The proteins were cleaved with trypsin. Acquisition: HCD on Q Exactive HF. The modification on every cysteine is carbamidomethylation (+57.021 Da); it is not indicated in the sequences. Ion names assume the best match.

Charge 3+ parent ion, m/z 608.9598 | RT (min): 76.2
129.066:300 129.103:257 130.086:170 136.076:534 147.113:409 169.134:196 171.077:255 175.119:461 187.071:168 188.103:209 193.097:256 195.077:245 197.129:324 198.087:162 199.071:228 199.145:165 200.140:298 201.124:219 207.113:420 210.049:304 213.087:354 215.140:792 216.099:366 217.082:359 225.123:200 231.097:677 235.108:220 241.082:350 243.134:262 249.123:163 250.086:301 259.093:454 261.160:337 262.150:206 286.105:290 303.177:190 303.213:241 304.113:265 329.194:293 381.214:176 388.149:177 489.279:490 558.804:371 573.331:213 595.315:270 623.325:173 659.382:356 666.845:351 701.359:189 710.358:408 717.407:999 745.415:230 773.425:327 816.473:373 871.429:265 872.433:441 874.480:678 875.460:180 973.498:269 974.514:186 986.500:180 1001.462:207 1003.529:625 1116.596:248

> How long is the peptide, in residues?
The peptide has 16 residues.

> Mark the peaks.
* 129.103 = y_1-18
* 130.086 = y_1-17
* 147.113 = y_1
* 231.097 = a_2
* 241.082 = b_2-18
* 259.093 = b_2
* 286.105 = internal SSE-18
* 303.213 = y_2
* 304.113 = internal SSE
* 388.149 = b_3-18
* 489.279 = y_4
* 558.804 = y_10^2
* 623.325 = y_11^2
* 659.382 = y_6
* 666.845 = y_12^2
* 701.359 = y_13-18^2
* 710.358 = y_13^2
* 773.425 = y_7
* 874.480 = y_8
* 986.500 = y_9-17
* 1003.529 = y_9
* 1116.596 = y_10

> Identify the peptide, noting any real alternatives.
1. EEFSSEIETNGLGERK, 0.99

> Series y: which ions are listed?
y1, y2, y4, y6, y7, y8, y9, y10, y11, y12 and y13.

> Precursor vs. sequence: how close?
Calculated m/z: 608.9585; error: +2.1 ppm.

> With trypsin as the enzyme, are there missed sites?
n = 1; after R15.

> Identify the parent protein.
Protein disulfide-isomerase (pdi-3, G5ED07, Caenorhabditis elegans), residues 294 to 309.